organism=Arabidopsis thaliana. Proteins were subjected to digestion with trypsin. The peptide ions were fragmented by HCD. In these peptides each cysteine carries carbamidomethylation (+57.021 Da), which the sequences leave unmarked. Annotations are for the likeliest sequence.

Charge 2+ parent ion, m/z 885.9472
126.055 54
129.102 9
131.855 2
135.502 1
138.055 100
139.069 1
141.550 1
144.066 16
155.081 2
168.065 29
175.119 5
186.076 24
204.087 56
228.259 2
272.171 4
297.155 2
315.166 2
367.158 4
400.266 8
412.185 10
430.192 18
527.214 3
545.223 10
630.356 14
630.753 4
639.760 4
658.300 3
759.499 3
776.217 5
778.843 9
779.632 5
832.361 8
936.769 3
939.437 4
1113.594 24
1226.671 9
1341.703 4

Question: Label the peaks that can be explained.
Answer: 175.119 (y1), 272.171 (y2), 297.155 (b3-H2O), 315.166 (b3), 400.266 (y3), 412.185 (b4-H2O), 430.192 (b4), 527.214 (b5-H2O), 545.223 (b5), 630.356 (y5), 658.300 (b6), 1113.594 (y10), 1226.671 (y11), 1341.703 (y12)

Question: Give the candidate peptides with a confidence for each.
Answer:
1. KGEN(+0.98)DLPGLTDTEKPR	99%